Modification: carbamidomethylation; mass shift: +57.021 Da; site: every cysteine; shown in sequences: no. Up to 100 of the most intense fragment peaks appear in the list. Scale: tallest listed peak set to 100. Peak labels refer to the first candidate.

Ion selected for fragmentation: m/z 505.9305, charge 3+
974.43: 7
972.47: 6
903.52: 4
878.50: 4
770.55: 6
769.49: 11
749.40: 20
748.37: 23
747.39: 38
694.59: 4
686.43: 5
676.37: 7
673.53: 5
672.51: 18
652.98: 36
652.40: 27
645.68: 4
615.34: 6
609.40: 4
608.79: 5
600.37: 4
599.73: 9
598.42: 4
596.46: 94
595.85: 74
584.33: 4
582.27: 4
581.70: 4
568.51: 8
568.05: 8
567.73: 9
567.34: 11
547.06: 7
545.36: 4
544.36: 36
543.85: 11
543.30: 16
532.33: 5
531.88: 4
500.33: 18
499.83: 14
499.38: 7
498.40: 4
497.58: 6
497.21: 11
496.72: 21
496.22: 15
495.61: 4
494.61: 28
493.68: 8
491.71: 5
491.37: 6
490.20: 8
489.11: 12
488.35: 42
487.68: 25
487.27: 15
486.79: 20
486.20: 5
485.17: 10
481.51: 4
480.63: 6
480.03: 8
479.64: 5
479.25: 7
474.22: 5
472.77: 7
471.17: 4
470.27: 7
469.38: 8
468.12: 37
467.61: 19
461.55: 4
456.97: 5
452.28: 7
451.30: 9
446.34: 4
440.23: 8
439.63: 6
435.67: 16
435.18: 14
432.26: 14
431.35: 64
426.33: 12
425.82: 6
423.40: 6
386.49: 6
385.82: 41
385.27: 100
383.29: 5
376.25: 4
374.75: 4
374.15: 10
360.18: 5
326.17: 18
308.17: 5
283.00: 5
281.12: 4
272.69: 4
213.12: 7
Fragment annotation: 431.35 [y(4)]; 544.36 [y(5) +L]; 672.51 [y(7) +GA]; 769.49 [y(8) +P]; 385.27 [y(8)++]; 531.88 [y(11)++ +E(+21.98)AA]; 567.34 [y(12)++ +A]; 595.85 [y(13)++ +G]; 652.40 [y(14)++ +L]; 213.12 [b(2) +DP]; 326.17 [b(3) +L]; 383.29 [b(4) +G]; 676.37 [b(7) +AE(+21.98)A]; 747.39 [b(8) +A]; 451.30 [b(10)++ +PG]; 972.47 [b(11) +A]; 486.79 [b(11)++]; 543.30 [b(12)++ +L]; 598.42 [y(6)-NH3]; 426.33 [a(5)]; 374.15 [b(8)++ or y(3)]; 432.26 [y(4) isotope]; 545.36 [y(5) isotope]; 673.53 [y(7) isotope]; 748.37 [b(8) isotope]; 770.55 [y(8) isotope]
Rank 1: DPLGAEAAPGALGQVK and a sodium ion in place of a proton (+21.982 Da), position not fixed by the fragments 90%
Protein match: Microprocessor complex subunit DGCR8 (DGCR8, Q8WYQ5); Position in protein: 409-424; Organism: Homo sapiens

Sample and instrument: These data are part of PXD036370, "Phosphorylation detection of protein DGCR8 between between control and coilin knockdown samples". Sample origin: Homo sapiens. The study identifies and quantifies phosphorylated peptides of the protein DGCR8 in control cells and in cells with coilin knocked down. DGCR8 was isolated as a band on an SDS-PAGE gel, digested in the gel and analysed by LC-MS/MS. There is one run per condition. Sample conditions: material: DGCR8 protein gel band; genotype: coilin knockdown; extract: in-gel tryptic digest. Proteolytic enzyme: trypsin. Instrument: Orbitrap Fusion; fragmentation: CID. Fragments were measured at unit resolution, so match them within 0.5 m/z.